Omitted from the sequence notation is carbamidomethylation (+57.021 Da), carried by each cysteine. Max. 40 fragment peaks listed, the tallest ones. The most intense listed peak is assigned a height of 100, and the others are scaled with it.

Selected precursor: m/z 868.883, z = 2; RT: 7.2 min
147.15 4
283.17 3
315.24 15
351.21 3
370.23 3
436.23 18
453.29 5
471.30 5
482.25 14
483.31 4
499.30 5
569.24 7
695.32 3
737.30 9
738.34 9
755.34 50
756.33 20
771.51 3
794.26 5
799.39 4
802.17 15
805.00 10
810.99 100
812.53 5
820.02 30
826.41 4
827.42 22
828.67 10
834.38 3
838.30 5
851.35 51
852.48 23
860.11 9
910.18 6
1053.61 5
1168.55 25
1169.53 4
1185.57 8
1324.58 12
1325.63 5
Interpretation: RVNNGNTAPEDSS(+79.97)PAK
Probability: 0.85
Runners-up: RVNNGNTAPEDS(+79.97)SPAK (prob. 0.10)
These differ only in where the modification sits.
Modifications: phosphorylation on S13; Elemental formula: C66H110N23O30P; Calculated mass: 1735.7527 Da; Explained intensity: 34%; Backbone bonds with an ion: 7 of 15; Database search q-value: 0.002; Source protein: Poly [ADP-ribose] polymerase 2 (PARP2, Q9UGN5); Residues whose order the peaks leave open: R1-N3, N4-A8, P9-E10, P14-A15
Fragment ions (best match):
147.15 4 y1
283.17 3 unknown
315.24 15 y3
351.21 3 unknown
370.23 3 b3
436.23 18 unknown
453.29 5 unknown
471.30 5 y5-H3PO4
482.25 14 y4
483.31 4 y4 iso1
499.30 5 unknown
569.24 7 y5
695.32 3 unknown
737.30 9 unknown
738.34 9 b7-H2O
755.34 50 unknown
756.33 20 unknown
771.51 3 unknown
794.26 5 unknown
799.39 4 a8
802.17 15 unknown
805.00 10 unknown
810.99 100 unknown
812.53 5 y8-H3PO4
820.02 30 parent-H3PO4^2
826.41 4 unknown
827.42 22 b8
828.67 10 unknown
834.38 3 unknown
838.30 5 unknown
851.35 51 unknown
852.48 23 unknown
860.11 9 parent-H2O^2
910.18 6 unknown
1053.61 5 b10
1168.55 25 b11
1169.53 4 b11 iso1
1185.57 8 unknown
1324.58 12 b13-H3PO4
1325.63 5 b13-H3PO4 iso1

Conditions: Species in the dataset: Homo sapiens and Human coronavirus OC43. The sample: strain: HEK293; material: cells. The protease here was trypsin. Fragmentation: HCD; instrument: Orbitrap Fusion Lumos. Low-resolution MS/MS; allow 0.5 m/z on fragment masses.